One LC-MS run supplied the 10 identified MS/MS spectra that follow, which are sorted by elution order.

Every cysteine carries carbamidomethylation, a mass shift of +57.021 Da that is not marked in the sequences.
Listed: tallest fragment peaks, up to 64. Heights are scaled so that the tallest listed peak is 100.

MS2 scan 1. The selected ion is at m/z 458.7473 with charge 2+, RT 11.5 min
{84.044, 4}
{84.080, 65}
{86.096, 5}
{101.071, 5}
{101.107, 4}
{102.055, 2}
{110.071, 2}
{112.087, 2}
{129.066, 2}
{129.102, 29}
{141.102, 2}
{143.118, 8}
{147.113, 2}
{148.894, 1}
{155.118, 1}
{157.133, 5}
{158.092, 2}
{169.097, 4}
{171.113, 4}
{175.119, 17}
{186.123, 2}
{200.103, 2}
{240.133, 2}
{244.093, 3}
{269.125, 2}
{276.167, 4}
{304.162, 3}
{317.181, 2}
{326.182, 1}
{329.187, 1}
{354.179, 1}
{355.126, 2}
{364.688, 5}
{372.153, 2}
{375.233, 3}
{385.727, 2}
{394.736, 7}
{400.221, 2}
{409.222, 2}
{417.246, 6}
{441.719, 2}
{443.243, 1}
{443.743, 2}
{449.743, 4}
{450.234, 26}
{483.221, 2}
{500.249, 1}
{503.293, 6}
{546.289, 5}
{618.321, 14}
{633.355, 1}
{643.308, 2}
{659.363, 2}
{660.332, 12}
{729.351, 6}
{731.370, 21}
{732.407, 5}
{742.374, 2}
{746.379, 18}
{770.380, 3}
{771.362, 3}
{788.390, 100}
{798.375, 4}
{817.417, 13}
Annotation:
84.04	immonium E-18
84.08	immonium K-17
86.10	immonium L/I
101.07	internal-GA-28
101.11	a1
102.06	immonium E
112.09	immonium R-17
129.07	internal-GA
158.09	y1-17
169.10	b2-17
175.12	y1
186.12	b2
240.13	b3-17
244.09	internal-NE
304.16	y2
354.18	b4-17
372.15	internal-GANE
400.22	y3-17
417.25	y3
449.74	prec-18^2
450.23	prec-17^2
483.22	b5-17
500.25	b5
546.29	y4
643.31	y5-17
660.33	y5
731.37	y6
742.37	b7
770.38	y7-18
771.36	y7-17
788.39	y7
Likeliest peptide: KGANELER (confidence 0.99)
Stretches of unproven order: none
Another precursor seems to contribute: VAQDQVTR/2 at m/z 458.75, with b2 171.11, y2 276.17, y3 375.23, y4 503.29, y5 618.32, y6 746.38, y7 817.42

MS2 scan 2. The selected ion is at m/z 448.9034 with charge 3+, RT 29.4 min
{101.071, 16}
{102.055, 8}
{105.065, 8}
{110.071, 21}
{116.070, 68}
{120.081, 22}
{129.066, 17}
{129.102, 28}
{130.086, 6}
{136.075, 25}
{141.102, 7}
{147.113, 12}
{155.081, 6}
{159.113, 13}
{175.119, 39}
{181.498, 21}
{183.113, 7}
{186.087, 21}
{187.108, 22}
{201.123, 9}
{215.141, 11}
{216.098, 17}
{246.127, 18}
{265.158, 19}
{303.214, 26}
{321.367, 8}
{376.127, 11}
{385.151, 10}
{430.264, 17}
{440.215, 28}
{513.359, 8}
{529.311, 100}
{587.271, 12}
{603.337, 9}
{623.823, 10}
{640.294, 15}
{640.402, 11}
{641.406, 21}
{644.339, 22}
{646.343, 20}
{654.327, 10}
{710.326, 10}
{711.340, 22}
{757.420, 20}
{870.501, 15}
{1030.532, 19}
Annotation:
101.07	immonium Q
102.06	immonium E
159.11	a2
175.12	y1
187.11	b2
265.16	y4^2
303.21	y2
376.13	internal-SQC
529.31	y4
644.34	y5
757.42	y6
870.50	y7
1030.53	y8
Likeliest peptide: VSQCLLDPEKR (confidence 0.99)
Stretches of unproven order: V1-S2, P8-E9

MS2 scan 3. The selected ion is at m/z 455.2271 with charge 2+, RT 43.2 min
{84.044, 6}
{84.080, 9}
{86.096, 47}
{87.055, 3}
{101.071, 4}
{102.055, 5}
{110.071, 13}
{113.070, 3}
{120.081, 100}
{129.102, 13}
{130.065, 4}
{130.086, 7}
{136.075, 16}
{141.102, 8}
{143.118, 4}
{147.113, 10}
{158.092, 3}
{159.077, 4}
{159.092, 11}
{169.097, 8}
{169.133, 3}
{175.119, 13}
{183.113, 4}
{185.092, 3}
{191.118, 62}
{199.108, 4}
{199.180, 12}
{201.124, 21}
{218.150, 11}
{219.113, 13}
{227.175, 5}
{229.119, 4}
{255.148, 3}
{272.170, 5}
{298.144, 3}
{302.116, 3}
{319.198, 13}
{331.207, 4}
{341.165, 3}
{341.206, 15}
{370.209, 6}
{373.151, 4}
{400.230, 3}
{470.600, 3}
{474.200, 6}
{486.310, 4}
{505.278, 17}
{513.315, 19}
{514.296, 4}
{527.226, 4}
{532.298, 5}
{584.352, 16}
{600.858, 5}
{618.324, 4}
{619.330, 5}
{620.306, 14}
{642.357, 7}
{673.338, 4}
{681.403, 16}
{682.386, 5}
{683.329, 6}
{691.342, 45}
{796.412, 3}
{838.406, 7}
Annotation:
84.08	immonium K-17
120.08	immonium F
129.10	y1-18
130.09	y1-17
147.11	y1
159.09	immonium W
191.12	a2
201.12	y2-17
218.15	y2
219.11	b2
302.12	internal-DW
319.20	y3
373.15	internal-ADW
474.20	internal-ADWT
505.28	y4
620.31	y5
691.34	y6
838.41	y7
Likeliest peptide: AFADWTAK (confidence 0.99)
Stretches of unproven order: none

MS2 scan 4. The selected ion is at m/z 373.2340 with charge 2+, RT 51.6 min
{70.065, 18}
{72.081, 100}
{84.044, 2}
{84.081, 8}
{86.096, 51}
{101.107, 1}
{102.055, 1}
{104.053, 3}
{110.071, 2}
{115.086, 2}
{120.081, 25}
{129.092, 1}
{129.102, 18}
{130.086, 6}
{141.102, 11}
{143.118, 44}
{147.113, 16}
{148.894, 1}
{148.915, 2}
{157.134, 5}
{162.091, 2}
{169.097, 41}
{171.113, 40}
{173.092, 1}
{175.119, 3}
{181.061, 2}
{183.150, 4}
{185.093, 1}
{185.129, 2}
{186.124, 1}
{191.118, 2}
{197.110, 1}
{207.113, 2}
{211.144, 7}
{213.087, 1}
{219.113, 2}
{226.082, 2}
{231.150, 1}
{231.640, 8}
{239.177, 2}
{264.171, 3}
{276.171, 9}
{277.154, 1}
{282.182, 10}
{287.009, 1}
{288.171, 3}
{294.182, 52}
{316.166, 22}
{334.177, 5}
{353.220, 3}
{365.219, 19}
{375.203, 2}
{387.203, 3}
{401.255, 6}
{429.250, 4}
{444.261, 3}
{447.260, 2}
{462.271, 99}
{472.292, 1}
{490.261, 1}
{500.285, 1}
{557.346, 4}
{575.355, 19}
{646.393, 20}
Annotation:
70.07	immonium P
72.08	immonium V
84.08	immonium K-17
86.10	immonium L/I
101.11	immonium K
120.08	immonium F
129.10	y1-18
130.09	y1-17
141.10	internal-PA-28
143.12	a2
147.11	y1
157.13	internal-AL-28
169.10	internal-PA
171.11	b2
183.15	internal-LP-28
185.13	internal-AL
191.12	internal-AF-28
211.14	internal-LP
219.11	internal-AF
231.64	y4^2
276.17	y2-18
277.15	y2-17
282.18	internal-ALP
294.18	y2
316.17	internal-PAF
353.22	internal-ALPA
365.22	y3
429.25	internal-LPAF
444.26	y4-18
462.27	y4
575.36	y5
646.39	y6
Likeliest peptide: VALPAFK (confidence 0.99)
Stretches of unproven order: none

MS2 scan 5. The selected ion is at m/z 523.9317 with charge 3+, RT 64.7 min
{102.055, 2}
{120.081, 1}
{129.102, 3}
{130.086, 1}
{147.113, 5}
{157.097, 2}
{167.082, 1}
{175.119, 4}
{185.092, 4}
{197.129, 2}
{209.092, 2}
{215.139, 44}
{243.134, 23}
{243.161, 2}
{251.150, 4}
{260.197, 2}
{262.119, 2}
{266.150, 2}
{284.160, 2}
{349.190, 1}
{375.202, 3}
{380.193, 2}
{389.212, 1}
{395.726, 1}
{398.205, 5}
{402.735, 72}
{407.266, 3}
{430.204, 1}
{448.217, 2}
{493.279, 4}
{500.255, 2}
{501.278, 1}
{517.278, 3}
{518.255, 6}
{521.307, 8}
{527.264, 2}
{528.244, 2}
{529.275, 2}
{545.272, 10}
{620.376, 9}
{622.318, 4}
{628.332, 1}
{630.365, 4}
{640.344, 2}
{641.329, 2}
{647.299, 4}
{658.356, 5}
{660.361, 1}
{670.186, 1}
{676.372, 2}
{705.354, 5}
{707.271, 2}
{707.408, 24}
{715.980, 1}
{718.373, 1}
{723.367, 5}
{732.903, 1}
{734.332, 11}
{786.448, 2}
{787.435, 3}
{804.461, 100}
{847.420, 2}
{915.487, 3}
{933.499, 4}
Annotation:
102.06	immonium E
175.12	y1
251.15	b2
380.19	b3
389.21	y3
493.28	b4
518.26	y4
622.32	b5
647.30	y5
705.35	b6-18
723.37	b6
734.33	y6
847.42	y7
Likeliest peptide: HLELETLSEEVDR (confidence 0.90)
Stretches of unproven order: H1-L2, V11-D12

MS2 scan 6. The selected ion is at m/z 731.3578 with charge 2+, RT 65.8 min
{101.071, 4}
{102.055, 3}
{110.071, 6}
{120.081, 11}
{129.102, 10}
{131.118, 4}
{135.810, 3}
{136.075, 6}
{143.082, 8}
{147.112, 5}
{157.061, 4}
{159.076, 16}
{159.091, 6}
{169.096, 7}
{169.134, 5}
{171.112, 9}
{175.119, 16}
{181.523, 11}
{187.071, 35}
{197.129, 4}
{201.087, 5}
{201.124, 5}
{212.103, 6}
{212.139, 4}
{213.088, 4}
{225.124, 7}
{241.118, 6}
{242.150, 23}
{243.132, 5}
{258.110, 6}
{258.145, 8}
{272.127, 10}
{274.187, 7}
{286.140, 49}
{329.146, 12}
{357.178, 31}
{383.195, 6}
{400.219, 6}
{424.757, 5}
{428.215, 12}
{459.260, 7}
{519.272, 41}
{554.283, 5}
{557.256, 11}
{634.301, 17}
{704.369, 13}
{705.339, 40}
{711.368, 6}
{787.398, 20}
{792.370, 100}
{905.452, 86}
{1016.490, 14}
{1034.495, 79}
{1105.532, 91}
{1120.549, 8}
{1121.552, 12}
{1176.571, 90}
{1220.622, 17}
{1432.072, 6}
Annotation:
102.06	immonium E
143.08	internal-AA
159.08	a2
171.11	internal-AV
175.12	y1
187.07	b2
201.09	internal-AE
201.12	internal-LS
225.12	internal-EL-18
242.15	internal-AVA
243.13	internal-EL
258.15	a3
272.13	internal-AAE
274.19	y2
286.14	b3
357.18	b4
400.22	a5
428.22	b5
519.27	y4
557.26	b6
634.30	y5
705.34	y6
792.37	y7
905.45	y8
1016.49	y9-18
1034.50	y9
1105.53	y10
1176.57	y11
Likeliest peptide: DAVAAELSADNMVR (confidence 0.99)
Stretches of unproven order: D1-A2, N11-M12

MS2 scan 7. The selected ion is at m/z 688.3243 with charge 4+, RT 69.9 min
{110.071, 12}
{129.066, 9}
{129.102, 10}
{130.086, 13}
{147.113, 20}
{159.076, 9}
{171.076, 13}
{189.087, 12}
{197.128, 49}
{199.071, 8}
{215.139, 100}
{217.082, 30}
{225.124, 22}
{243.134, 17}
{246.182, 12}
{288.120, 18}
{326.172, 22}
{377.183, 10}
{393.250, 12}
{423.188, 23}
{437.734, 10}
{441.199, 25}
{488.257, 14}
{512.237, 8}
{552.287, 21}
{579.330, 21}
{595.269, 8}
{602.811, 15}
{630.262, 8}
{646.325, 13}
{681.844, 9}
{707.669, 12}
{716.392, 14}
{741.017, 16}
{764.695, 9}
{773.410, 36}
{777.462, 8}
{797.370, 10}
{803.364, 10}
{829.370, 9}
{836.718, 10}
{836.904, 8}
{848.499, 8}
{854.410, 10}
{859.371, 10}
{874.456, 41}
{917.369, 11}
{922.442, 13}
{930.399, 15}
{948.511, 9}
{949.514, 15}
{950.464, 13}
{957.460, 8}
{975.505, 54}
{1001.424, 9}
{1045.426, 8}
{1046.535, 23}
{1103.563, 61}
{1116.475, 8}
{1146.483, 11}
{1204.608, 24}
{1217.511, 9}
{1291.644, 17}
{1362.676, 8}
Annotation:
110.07	immonium H
129.07	internal-GA
129.10	y1-18
130.09	y1-17
147.11	y1
159.08	internal-AS
171.08	internal-ST-18
189.09	internal-ST
197.13	y3^2
199.07	internal-TD-18
215.14	a2
217.08	internal-TD
225.12	b2-18
243.13	b2
246.18	y2
288.12	internal-TDA
326.17	b3-18
393.25	y3
437.73	y7^2
441.20	b4-18
488.26	y8^2
512.24	b5-18
552.29	y10^2
579.33	y4
602.81	y11^2
646.33	y12^2
681.84	y13^2
716.39	y5
741.02	y20^3
764.70	y21^3
773.41	y6
836.72	y23^3
874.46	y7
922.44	y17^2
930.40	b18-17^2
975.51	y8
1046.54	y9
1103.56	y10
1204.61	y11
1291.64	y12
1362.68	y13
Likeliest peptide: ELTDATFEHDTQASTGATTGHWFVK (confidence 0.99)
Stretches of unproven order: E1-L2, T3-D4, T6-E8, H9-Q12

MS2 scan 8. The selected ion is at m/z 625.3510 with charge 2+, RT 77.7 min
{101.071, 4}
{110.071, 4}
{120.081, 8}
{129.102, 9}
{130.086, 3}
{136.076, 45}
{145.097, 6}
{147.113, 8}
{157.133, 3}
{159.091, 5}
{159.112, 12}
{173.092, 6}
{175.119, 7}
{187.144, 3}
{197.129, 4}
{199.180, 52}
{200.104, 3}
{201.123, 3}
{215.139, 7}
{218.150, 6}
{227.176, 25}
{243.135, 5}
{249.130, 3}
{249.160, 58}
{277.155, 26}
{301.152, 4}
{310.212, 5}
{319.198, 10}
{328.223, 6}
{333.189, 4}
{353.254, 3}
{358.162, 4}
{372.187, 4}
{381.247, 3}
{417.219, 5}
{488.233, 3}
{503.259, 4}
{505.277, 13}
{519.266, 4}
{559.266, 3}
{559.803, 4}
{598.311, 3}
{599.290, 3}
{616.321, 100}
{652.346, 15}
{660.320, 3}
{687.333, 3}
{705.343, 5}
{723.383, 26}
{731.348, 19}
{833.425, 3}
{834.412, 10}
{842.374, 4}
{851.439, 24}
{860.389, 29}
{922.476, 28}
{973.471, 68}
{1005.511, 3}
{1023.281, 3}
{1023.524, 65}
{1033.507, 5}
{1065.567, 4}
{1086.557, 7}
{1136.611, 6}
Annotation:
101.07	immonium Q
120.08	immonium F
129.10	y1-18
130.09	y1-17
145.10	internal-TA-28
147.11	y1
159.09	immonium W
173.09	internal-TA
187.14	internal-LT-28
197.13	internal-LT-18
199.18	a2
200.10	internal-AQ
201.12	y2-17
215.14	internal-LT
218.15	y2
227.18	b2
301.15	internal-TAQ
310.21	b3-18
319.20	y3
328.22	b3
372.19	internal-TAQA
381.25	b4-18
417.22	y7-18^2
503.26	y9-18^2
505.28	y4
559.80	y10-18^2
652.35	y5
723.38	y6
833.43	y7-18
834.41	y7-17
851.44	y7
922.48	y8
1005.51	y9-18
1023.52	y9
1086.56	b10-17
1136.61	y10
Likeliest peptide: LLTAQAFWTAK (confidence 0.99)
Stretches of unproven order: none
Another precursor seems to contribute: YLLEDPWGTR/2 at m/z 625.31, with y1 175.12, b2 277.16, y3 333.19, y4 519.27, y5 616.32, y6 731.35, y7 860.39, y8 973.47

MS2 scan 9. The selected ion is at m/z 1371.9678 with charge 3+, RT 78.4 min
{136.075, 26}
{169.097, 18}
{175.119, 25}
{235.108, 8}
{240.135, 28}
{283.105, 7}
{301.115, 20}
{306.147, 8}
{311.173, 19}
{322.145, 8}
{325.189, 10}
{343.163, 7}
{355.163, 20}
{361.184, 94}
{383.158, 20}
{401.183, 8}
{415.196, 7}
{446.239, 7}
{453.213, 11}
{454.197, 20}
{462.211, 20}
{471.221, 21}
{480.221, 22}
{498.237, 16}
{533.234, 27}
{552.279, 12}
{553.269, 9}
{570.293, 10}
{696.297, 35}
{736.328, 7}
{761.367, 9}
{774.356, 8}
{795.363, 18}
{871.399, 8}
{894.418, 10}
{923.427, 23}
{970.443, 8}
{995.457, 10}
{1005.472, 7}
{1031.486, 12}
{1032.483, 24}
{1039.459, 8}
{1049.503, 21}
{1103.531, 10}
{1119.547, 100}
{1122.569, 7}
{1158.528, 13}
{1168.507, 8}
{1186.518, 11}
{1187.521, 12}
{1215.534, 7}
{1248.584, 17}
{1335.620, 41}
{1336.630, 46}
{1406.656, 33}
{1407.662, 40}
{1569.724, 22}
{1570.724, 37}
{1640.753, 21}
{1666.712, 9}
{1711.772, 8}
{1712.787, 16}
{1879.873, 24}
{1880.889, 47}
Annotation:
136.08	immonium Y
169.10	internal-PA
175.12	y1
235.11	internal-YA
240.14	internal-PAA
283.11	b3-18
301.12	b3
306.15	internal-AAY
311.17	internal-PAAA
325.19	internal-PVQ
343.16	internal-GDVA
361.18	y3
383.16	b4-17
415.20	internal-PPGY
453.21	b5-18
454.20	b5-17
462.21	y8^2
471.22	b5
480.22	internal-PSHGT
533.23	y5
552.28	b6-18
553.27	b6-17
570.29	b6
696.30	y6
774.36	b16-17^2
795.36	y7
923.43	y8
1005.47	y9-17
1031.49	b11-18
1032.48	b11-17
1049.50	b11
1119.55	y10
1248.58	y11
1335.62	y12
1336.63	y12+i
1406.66	y13
1407.66	y13+i
1569.72	y14
1570.72	y14+i
1640.75	y15
1711.77	y16
1712.79	y16+i
1879.87	y18
1880.89	y18+i
Likeliest peptide: QGDVAVPSHGTPPGYTYGYASEPAAAYASEPVQVYGDGER (confidence 0.90)
Stretches of unproven order: Q1-D3, V4-A5, P7-T11, P12-E22, P23-A24, P31-V32, G36-D37, G38-E39

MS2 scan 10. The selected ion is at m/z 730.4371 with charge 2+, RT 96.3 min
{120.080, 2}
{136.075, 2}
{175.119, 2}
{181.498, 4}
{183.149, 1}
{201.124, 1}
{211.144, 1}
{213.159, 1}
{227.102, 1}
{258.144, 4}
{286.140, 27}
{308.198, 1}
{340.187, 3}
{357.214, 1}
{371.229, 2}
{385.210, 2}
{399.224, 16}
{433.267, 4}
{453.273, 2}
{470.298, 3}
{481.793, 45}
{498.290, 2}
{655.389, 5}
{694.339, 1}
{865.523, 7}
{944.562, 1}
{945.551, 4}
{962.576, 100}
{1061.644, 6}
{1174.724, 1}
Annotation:
175.12	y1
183.15	internal-PI-28
211.14	internal-PI
213.16	internal-LV
258.14	a3
286.14	b3
308.20	internal-PPI
371.23	a4
399.22	b4
433.27	y9^2
470.30	a5
481.79	y10^2
498.29	b5
655.39	y7
865.52	y9
945.55	y10-17
962.58	y10
1061.64	y11
1174.72	y12
Likeliest peptide: DGLLVPPIGGPVLGR (confidence 0.90)
Stretches of unproven order: D1-L3, P7-I8, G9-G14

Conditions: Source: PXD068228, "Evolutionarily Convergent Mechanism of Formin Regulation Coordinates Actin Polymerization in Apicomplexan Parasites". The sample was taken from Toxoplasma gondii ME49. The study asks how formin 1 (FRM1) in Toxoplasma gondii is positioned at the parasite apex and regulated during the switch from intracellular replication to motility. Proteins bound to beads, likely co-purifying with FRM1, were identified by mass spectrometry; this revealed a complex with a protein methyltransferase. Sample conditions: strain: ME49; extract: in-gel tryptic digest. Protein cleavage by trypsin. Tandem mass spectra were obtained on Orbitrap Eclipse.